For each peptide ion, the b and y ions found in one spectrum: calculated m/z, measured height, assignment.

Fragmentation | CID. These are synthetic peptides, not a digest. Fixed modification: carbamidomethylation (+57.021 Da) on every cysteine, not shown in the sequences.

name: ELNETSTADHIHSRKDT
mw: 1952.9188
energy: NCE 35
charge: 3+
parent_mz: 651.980
Product m/z	rel_int	annotation
243.134	3	b2
372.193	7	y6^2
428.735	2	y7^2
497.265	13	y8^2
554.778	11	y9^2
590.297	21	y10^2
606.321	38	y5
674.299	3	b6
684.337	89	y12^2
734.861	100	y13^2
743.379	2	y6
796.377	1	b14^2
799.382	28	y14^2
856.464	89	y7
860.424	1	b15^2
917.938	3	b16^2

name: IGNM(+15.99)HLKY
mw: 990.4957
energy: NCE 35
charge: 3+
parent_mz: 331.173
Product m/z	rel_int	annotation
171.113	1	b2
182.081	3	y1
285.156	1	b3
310.176	15	y2
405.718	4	b7^2
411.202	10	y6^2
423.260	2	y3
432.191	1	b4
439.713	100	y7^2
569.250	1	b5

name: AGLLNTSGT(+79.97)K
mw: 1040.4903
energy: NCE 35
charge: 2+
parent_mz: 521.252
Product m/z	rel_int	annotation
242.150	37	b3
287.118	1	y5^2
328.127	5	y2
355.234	19	b4
400.681	10	y7^2
457.223	46	y8^2
469.277	7	b5
472.180	100	y4
485.734	23	y9^2
573.228	12	y5
687.271	82	y6
714.378	1	b8
800.355	55	y7
895.392	3	b9
913.439	4	y8
970.461	1	y9

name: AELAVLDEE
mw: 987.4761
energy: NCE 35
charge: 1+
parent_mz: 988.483
Product m/z	rel_int	annotation
314.171	5	b3
385.208	7	b4
392.130	2	y3
484.277	35	b5
505.214	10	y4
597.361	41	b6
604.282	20	y5
675.320	11	y6
712.388	36	b7
788.404	20	y7
841.430	100	b8
917.446	2	y8

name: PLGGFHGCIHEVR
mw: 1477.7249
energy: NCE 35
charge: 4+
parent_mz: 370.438
Product m/z	rel_int	annotation
175.119	13	y1
211.144	4	b2
218.462	1	y5^3
270.648	7	y4^2
271.806	2	y6^3
274.187	6	y2
290.813	5	y7^3
305.161	5	b6^2
325.187	6	b4
327.190	5	y5^2
333.672	2	b7^2
336.500	13	y8^3
359.508	6	b10^3
385.522	4	y9^3
402.522	2	b11^3
403.230	10	y3
404.529	6	y10^3
407.205	2	y6^2
413.687	2	b8^2
423.537	100	y11^3
435.716	24	y7^2
461.231	73	y12^3
470.229	4	b9^2
472.255	3	b5
504.246	6	y8^2
538.758	1	b10^2
540.289	4	y4
606.291	3	y10^2
634.801	8	y11^2
653.373	1	y5

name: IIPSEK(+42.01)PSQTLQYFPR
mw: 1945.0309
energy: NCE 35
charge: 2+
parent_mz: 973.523
Product m/z	rel_int	annotation
419.240	2	y3
582.303	3	y4
703.875	1	y11^2
710.408	7	b6
823.446	1	y6
860.439	100	y14^2
924.494	2	y7
1022.552	2	b9
1236.683	15	b11
1364.742	2	b12
1406.743	3	y11
1527.805	3	b13
1674.874	4	b14
1719.870	1	y14

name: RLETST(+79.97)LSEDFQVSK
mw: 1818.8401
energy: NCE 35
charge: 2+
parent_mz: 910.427
Product m/z	rel_int	annotation
270.192	1	b2
333.213	4	y3
399.235	3	b3
461.272	1	y4
500.283	2	b4
549.247	2	b9^2
587.315	2	b5
606.761	2	b10^2
608.340	20	y5
680.295	1	b11^2
723.367	5	y6
793.859	2	b13^2
837.375	4	b14^2
852.410	100	y7
881.413	3	b7
939.442	10	y8
968.445	2	b8
1052.526	17	y9
1097.487	3	b9
1212.514	11	b10
1320.572	2	y11
1359.583	4	b11
1421.620	2	y12
1487.641	2	b12
1586.710	3	b13